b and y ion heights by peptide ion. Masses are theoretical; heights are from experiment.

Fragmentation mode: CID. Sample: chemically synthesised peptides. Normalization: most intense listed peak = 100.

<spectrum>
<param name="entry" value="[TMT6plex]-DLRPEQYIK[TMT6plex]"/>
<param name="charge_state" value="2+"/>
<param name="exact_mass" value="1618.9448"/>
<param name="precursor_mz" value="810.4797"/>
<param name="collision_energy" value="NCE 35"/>
<peak_mz>345.197 376.276 614.382 638.385 780.482 840.478 1006.577 1244.684 1275.762</peak_mz>
<abundance>1 2 2 100 4 2 5 2 2</abundance>
<ion>"b1" "y1" "b3" "y8 2+" "y4" "b5" "y6" "b8" "y8"</ion>
</spectrum>

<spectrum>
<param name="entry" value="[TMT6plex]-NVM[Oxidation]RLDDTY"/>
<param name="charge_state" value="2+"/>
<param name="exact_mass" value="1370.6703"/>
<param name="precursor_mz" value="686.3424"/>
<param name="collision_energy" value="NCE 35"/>
<peak_mz>487.768 513.183 545.282 595.805</peak_mz>
<abundance>32 100 89 5</abundance>
<ion>"b6 2+" "y4" "b7 2+" "b8 2+"</ion>
</spectrum>

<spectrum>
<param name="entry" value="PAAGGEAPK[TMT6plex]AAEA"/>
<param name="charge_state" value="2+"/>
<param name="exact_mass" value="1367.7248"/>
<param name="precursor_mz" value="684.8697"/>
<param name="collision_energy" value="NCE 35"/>
<peak_mz>240.134 297.156 354.177 361.172 408.245 443.763 483.220 504.787 508.285 536.795 540.306 554.257 575.825 636.343 651.310 718.430 815.482 886.520 1015.562 1072.584 1129.605 1200.642</peak_mz>
<abundance>9 7 6 2 6 3 33 21 3 12 37 51 54 7 5 5 100 38 5 4 6 3</abundance>
<ion>"b3" "b4" "b5" "y4" "y6 2+" "y7 2+" "b6" "b9 2+" "y8 2+" "y9 2+" "b10 2+" "b7" "b11 2+" "y12 2+" "b8" "y5" "y6" "y7" "y8" "y9" "y10" "y11"</ion>
</spectrum>

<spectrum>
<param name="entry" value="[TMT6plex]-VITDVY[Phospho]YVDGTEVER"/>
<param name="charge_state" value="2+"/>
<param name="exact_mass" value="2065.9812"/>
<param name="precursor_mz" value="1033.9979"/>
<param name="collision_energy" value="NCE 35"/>
<peak_mz>329.239 403.230 442.323 532.273 534.254 543.370 633.320 658.397 690.342 757.466 805.369 813.340 869.882 904.437 1000.495 1067.500 1163.559 1262.627 1310.530 1377.654 1409.599 1434.676 1524.625 1625.673 1664.766 1738.757 1763.834 1892.877</peak_mz>
<abundance>10 6 14 3 2 9 3 50 100 12 12 3 3 7 19 29 8 11 10 69 27 2 10 14 2 12 1 5</abundance>
<ion>"b1" "y3" "b2" "y4" "y9 2+" "b3" "y5" "b4" "y6" "b5" "y7" "y13 2+" "y14 2+" "y8" "b6" "y9" "b7" "b8" "y10" "b9" "y11" "b10" "y12" "y13" "b12" "y14" "b13" "b14"</ion>
</spectrum>

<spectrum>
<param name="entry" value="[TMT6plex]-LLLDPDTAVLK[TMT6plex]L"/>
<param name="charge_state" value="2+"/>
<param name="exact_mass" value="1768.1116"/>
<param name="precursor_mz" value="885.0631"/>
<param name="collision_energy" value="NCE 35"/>
<peak_mz>343.254 456.338 489.360 569.422 602.444 684.449 701.512 772.549 819.516 873.597 896.529 988.624 1068.614 1085.677 1167.682 1200.704 1280.766 1313.788 1426.872</peak_mz>
<abundance>9 12 6 11 7 100 3 3 15 15 9 1 3 89 4 14 3 9 7</abundance>
<ion>"b1" "b2" "y2" "b3" "y3" "b4" "y4" "y5" "b11 2+" "y6" "b6" "y7" "b8" "y8" "b9" "y9" "b10" "y10" "y11"</ion>
</spectrum>

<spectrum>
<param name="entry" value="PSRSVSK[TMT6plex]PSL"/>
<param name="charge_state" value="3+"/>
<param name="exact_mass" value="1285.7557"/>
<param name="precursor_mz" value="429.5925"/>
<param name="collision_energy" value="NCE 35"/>
<peak_mz>185.092 219.134 316.187 341.193 486.295 527.294 534.822 578.338 595.359</peak_mz>
<abundance>4 2 20 2 100 1 1 5 5</abundance>
<ion>"b2" "y2" "y3" "b3" "b7 2+" "b5" "b8 2+" "b9 2+" "y9 2+"</ion>
</spectrum>

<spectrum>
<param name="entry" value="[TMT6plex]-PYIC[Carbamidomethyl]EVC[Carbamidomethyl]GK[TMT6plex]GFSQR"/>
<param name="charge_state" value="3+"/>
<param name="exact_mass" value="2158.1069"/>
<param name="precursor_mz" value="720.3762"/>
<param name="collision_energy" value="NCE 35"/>
<peak_mz>303.178 327.223 390.210 476.282 490.286 504.793 537.278 584.808 594.299 603.370 634.343 698.864 763.401 778.879 783.415 811.925 835.421 885.460 892.444 916.953 928.976 951.557 991.512 993.005 1008.579 1151.543 1168.609 1208.564 1267.678 1396.720 1556.751 1832.898</peak_mz>
<abundance>3 1 6 5 31 11 7 12 20 36 100 51 12 48 36 26 42 40 60 19 25 3 26 66 14 14 10 4 8 3 3 1</abundance>
<ion>"y2" "b1" "y3" "y6 2+" "b2" "y7 2+" "y4" "y8 2+" "y5" "b3" "y9 2+" "y10 2+" "b4" "y11 2+" "b9 2+" "b10 2+" "y12 2+" "b11 2+" "b5" "y13 2+" "b12 2+" "y6" "b6" "b13 2+" "y7" "b7" "y8" "b8" "y9" "y10" "y11" "y13"</ion>
</spectrum>

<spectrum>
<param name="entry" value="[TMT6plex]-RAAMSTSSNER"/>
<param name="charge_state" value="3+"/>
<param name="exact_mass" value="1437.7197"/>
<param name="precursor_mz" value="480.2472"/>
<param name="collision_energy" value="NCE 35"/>
<peak_mz>175.119 373.713 418.204 424.237 457.308 467.753 505.237 511.269 568.290 592.269 632.811 693.316 780.348</peak_mz>
<abundance>19 6 12 12 6 12 19 38 31 25 100 6 12</abundance>
<ion>"y1" "b5 2+" "y3" "b6 2+" "b2" "b7 2+" "y4" "b8 2+" "b9 2+" "y5" "b10 2+" "y6" "y7"</ion>
</spectrum>

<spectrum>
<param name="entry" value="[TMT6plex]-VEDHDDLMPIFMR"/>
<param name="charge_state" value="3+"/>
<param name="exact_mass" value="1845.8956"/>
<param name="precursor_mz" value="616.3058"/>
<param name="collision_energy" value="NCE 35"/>
<peak_mz>332.186 355.687 413.201 453.228 458.281 470.714 527.256 566.312 569.275 573.308 592.776 637.805 641.303 663.365 695.318 697.845 710.367 771.379 794.405 907.489 940.421 1022.516 1053.505 1137.543 1184.546</peak_mz>
<abundance>7 7 17 4 5 93 100 3 1 8 24 3 1 76 5 1 2 1 19 7 1 5 1 4 3</abundance>
<ion>"y5 2+" "b4 2+" "b5 2+" "y3" "b2" "b6 2+" "b7 2+" "y4" "y9 2+" "b3" "b8 2+" "y10 2+" "b9 2+" "y5" "y11 2+" "b10 2+" "b4" "b11 2+" "y6" "y7" "b6" "y8" "b7" "y9" "b8"</ion>
</spectrum>

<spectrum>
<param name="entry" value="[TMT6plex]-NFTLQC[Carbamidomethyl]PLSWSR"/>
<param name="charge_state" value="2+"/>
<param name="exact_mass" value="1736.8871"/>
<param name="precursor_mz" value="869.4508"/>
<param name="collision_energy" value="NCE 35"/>
<peak_mz>262.151 344.213 448.230 491.282 517.248 535.262 573.790 592.329 648.346 697.848 705.413 745.399 833.472 905.430 993.503 1033.488 1090.555 1146.572 1203.639 1247.620 1290.671 1394.688 1476.751 1563.783</peak_mz>
<abundance>3 66 12 54 4 24 2 78 6 1 68 96 92 95 100 74 4 78 47 91 29 65 4 22</abundance>
<ion>"y2" "b1" "y3" "b2" "y8 2+" "y4" "y9 2+" "b3" "y5" "y11 2+" "b4" "y6" "b5" "y7" "b6" "y8" "b7" "y9" "b8" "y10" "b9" "y11" "b10" "b11"</ion>
</spectrum>